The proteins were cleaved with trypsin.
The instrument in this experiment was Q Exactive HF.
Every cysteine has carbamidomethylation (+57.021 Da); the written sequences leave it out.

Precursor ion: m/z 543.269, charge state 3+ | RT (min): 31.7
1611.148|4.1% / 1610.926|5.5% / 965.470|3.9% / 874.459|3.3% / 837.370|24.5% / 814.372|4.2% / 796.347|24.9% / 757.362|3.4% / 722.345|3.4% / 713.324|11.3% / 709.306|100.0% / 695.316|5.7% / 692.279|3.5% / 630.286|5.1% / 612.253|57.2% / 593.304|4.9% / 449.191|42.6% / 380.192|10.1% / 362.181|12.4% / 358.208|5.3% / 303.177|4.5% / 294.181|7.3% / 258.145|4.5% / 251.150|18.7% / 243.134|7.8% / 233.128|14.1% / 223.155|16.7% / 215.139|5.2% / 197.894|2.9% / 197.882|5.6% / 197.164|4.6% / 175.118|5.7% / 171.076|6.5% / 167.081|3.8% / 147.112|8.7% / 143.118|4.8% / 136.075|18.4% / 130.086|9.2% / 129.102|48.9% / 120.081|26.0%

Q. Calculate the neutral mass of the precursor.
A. 1626.785 Da [(m/z − 1.00728) × 3].

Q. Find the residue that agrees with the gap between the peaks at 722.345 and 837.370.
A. Gap 115.025: aspartate (D), residue mass 115.027.

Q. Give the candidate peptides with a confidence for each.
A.
  KLEEYKDEANNFK: 99%

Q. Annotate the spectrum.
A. 147.112 is y1 | 294.181 is y2 | 593.304 is y5 | 722.345 is y6 | 837.370 is y7 | 965.470 is y8 | 129.102 is y1-H2O | 130.086 is y1-NH3 | 120.081 is Imm-F | 136.075 is Imm-Y

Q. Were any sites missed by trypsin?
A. 2, after K1 and K6.